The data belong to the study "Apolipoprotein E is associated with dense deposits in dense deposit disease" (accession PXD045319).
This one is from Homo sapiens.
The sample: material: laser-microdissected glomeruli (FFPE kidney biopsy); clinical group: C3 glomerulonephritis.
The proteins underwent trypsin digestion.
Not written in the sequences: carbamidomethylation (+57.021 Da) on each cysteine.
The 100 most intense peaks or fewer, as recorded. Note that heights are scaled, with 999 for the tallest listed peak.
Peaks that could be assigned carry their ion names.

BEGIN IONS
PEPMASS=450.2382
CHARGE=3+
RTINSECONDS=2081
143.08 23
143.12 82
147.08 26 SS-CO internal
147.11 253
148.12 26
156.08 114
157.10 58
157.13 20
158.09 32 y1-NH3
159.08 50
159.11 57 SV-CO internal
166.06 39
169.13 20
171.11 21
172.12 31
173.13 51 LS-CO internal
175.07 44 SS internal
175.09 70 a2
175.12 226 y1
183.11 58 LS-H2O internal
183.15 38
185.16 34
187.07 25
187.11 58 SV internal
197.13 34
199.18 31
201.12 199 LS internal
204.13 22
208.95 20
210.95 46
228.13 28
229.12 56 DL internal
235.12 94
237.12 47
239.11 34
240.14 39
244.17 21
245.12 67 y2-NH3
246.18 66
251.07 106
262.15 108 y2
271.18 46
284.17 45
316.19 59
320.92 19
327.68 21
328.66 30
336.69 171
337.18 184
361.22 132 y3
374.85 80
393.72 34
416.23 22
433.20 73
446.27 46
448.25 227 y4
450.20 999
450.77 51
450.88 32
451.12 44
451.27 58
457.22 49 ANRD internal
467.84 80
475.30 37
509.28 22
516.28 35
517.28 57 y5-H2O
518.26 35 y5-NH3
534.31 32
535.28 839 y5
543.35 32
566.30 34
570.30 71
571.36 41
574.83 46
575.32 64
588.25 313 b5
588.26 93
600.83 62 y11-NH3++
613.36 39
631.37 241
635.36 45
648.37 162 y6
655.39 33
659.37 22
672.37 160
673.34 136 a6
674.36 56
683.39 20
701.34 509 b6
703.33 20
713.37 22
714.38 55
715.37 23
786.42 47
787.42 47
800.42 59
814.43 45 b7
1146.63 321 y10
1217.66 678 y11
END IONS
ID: MANRDLLSSVSR
Match probability: 99%
Modified residues: none
Chemical formula: C54H97N19O19S
Mass error: -0.1 ppm
Backbone bonds with an ion: 9 of 11
Protein: Annexin A7 (ANXA7, P20073)
Location: 386-397
Measured neutral mass: 1347.693 Da